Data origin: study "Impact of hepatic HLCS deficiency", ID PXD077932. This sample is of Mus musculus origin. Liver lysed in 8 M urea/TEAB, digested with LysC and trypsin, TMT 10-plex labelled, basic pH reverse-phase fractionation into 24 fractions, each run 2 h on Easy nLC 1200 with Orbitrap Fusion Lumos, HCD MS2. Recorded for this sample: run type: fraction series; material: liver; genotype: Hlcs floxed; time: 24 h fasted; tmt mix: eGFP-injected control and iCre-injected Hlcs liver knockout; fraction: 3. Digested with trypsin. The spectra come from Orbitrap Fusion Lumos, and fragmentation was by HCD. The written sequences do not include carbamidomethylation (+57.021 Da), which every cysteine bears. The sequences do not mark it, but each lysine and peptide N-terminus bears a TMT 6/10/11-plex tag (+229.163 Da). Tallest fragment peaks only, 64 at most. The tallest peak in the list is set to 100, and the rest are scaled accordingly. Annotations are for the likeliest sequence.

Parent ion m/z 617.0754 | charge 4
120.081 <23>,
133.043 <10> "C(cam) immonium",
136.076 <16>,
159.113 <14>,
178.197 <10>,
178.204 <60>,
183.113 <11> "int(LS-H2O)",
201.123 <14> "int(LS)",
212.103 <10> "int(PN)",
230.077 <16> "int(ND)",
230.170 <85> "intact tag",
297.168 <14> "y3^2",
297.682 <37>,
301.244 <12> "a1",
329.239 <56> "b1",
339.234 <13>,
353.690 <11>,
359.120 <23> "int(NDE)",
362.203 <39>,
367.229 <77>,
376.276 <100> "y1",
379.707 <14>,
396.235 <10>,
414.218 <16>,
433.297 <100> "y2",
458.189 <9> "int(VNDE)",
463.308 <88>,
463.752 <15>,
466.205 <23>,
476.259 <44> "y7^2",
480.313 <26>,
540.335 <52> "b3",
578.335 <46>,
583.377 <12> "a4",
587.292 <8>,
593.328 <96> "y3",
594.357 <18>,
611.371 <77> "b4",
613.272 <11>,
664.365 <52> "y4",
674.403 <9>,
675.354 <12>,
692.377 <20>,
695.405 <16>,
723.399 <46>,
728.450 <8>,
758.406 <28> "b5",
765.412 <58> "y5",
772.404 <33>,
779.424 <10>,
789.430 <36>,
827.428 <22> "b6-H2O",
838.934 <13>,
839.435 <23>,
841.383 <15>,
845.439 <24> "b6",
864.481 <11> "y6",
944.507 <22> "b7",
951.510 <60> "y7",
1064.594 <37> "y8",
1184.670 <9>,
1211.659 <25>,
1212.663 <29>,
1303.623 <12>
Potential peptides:
1) VPNAM(+15.99)SVNDEVLSVTACGK (firm)
Modified residues: oxidation on M5 | Molecular formula: C98[13C]8H179N25[15N]2O35S2 | Calculated mass: 2464.2707 Da | Explained intensity: 54% | Bond coverage: 14 of 18 | Protein match: Murinoglobulin-1 (Mug1, P28665) | Residues: 235-253 | Precursor neutral mass: 2464.272 Da | Order taken from the database: P2-N3, N8-V11